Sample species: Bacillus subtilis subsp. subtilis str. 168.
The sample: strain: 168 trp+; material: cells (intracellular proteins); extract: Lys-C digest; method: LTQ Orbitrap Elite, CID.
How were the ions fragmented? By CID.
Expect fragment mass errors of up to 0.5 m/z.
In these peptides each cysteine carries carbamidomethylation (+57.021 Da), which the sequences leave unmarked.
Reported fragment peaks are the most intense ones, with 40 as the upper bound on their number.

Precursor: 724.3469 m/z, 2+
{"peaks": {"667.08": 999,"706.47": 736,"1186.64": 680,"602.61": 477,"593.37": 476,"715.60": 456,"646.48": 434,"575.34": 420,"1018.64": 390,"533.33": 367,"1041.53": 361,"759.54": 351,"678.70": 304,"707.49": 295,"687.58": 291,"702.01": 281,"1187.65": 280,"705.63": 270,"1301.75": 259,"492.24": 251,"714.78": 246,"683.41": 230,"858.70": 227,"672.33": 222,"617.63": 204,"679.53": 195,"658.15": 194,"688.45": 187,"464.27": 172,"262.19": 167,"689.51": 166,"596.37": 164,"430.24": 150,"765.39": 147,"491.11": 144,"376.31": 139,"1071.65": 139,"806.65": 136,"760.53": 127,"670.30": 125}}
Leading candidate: DENACVIIRDDK
Confidence: high
Molecular formula: C58H98N18O23S
Calculated monoisotopic mass: 1446.6773 Da
Precursor error: +1.3 ppm
Share of listed intensity explained: 50%
Bond coverage: 10 of 11
Source protein: Large ribosomal subunit protein uL14 (rplN, P12875)
Taxon: Bacillus subtilis
Specificity: one end was not made by the enzyme
Ions assigned: 667.08 (y11++), 1186.64 (b10), 602.61 (y10++), 715.60 (prec-H2O++), 646.48 (y5), 1018.64 (y8), 533.33 (y4), 759.54 (y6), 1187.65 (b10 isotope), 1301.75 (b11), 858.70 (y7), 672.33 (b6-NH3), 658.15 (y11-H2O++), 262.19 (y2), 430.24 (b4), 1071.65 (b9), 760.53 (y6 isotope)